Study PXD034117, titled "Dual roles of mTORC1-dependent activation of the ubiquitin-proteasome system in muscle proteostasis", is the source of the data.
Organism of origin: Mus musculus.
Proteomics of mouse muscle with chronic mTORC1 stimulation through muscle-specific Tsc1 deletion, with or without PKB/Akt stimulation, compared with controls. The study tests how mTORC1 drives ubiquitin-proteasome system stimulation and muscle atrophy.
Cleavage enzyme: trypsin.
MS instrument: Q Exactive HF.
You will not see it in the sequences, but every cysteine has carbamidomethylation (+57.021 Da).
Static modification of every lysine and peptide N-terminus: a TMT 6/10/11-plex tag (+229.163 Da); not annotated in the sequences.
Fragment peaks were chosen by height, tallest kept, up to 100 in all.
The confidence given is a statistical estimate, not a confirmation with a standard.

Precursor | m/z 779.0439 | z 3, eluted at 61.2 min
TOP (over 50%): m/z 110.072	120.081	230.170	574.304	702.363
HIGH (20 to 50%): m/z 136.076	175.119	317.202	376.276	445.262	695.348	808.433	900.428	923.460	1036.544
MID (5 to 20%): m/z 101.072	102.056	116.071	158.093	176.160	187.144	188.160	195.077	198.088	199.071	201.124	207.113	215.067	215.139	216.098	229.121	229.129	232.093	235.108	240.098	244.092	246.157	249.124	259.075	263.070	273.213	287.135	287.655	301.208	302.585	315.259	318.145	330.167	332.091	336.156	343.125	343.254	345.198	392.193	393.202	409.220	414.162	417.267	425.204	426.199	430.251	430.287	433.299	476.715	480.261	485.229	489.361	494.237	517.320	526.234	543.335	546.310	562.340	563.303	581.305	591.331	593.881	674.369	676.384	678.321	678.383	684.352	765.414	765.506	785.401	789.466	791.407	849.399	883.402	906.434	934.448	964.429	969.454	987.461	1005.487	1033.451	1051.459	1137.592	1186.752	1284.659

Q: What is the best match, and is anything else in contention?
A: SQEQM(ox)DSFTLDINTAYAR, 0.99

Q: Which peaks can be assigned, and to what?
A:
230.170: tag ion
120.081: Imm-F
702.363: b4
574.304: b3
808.433: y7
445.262: b2
923.460: y8
175.119: y1
695.348: y6
900.428: b6-64
136.076: Imm-Y
317.202: b1
1036.544: y9
1137.592: y10
546.310: a3
674.369: a4
187.144: TL-28 internal
207.113: SF-28 internal
263.070: M(ox)D internal
581.305: y5
216.098: NT internal
409.220: y3
964.429: b6
201.124: LD-28 internal
987.461: b7-64
102.056: Imm-E
392.193: y3-17
101.072: Imm-Q
158.093: y1-17
246.157: y2
678.321: y6-17
480.261: y4
229.129: y2-17
235.108: SF internal
330.167: TLD internal
785.401: b5-64
229.121: LD internal
1033.451: b7-18
849.399: b5
287.135: NTA internal
417.267: a2
249.124: FT internal
1051.459: b7
336.156: SFT internal
684.352: b4-18
198.088: NT-18 internal
791.407: y7-17
1284.659: y11
318.145: SFT-18 internal
215.139: TL internal
906.434: y8-17

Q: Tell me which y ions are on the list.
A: y1, y2, y3, y4, y5, y6, y7, y8, y9, y10 and y11.

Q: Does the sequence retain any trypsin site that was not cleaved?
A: Missed sites: 0.

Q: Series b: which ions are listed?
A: b1, b2, b3, b4, b5, b6 and b7.

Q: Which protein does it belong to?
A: MICOS complex subunit Mic60 (Immt, Q8CAQ8), residues 527 to 544.